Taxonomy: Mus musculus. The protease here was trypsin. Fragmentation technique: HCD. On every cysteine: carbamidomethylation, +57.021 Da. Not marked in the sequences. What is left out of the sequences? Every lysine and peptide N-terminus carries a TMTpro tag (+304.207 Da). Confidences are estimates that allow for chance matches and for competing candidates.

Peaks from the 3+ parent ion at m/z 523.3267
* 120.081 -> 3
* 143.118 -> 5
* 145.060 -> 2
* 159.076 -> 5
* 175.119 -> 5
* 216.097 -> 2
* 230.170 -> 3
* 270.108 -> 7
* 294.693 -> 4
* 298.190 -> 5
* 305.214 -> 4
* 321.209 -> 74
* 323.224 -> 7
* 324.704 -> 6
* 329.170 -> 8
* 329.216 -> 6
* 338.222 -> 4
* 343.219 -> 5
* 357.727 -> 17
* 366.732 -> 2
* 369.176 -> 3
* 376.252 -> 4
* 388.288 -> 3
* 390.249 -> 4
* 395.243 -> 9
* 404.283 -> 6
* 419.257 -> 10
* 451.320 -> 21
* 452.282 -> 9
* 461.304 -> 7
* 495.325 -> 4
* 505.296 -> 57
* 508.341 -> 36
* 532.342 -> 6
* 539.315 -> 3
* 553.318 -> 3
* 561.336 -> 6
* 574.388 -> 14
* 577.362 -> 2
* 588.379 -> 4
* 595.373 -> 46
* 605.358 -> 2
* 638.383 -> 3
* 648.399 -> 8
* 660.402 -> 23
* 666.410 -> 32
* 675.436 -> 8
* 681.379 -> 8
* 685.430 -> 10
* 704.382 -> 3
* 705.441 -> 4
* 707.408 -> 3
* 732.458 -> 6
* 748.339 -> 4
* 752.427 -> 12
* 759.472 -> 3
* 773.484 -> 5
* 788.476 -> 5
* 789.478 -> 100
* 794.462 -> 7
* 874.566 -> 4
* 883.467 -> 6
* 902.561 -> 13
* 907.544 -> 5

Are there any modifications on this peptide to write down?
No modifications to list.

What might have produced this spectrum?
VGLTGGIASGK [0.99]

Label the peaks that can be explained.
  451.320 y1
  508.341 y2
  595.373 y3
  298.190 y3^2
  666.410 y4
  390.249 y5^2
  404.283 b1
  461.304 b2
  574.388 b3
  675.436 b4
  732.458 b5
  789.478 b6
  902.561 b7
  577.362 y3-18
  648.399 y4-18
  324.704 y4-18^2
  874.566 a7
  145.060 internal SG
  159.076 internal TG
  216.097 internal TGG
  305.214 intact tag

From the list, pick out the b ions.
b1, b2, b3, b4, b5, b6 and b7.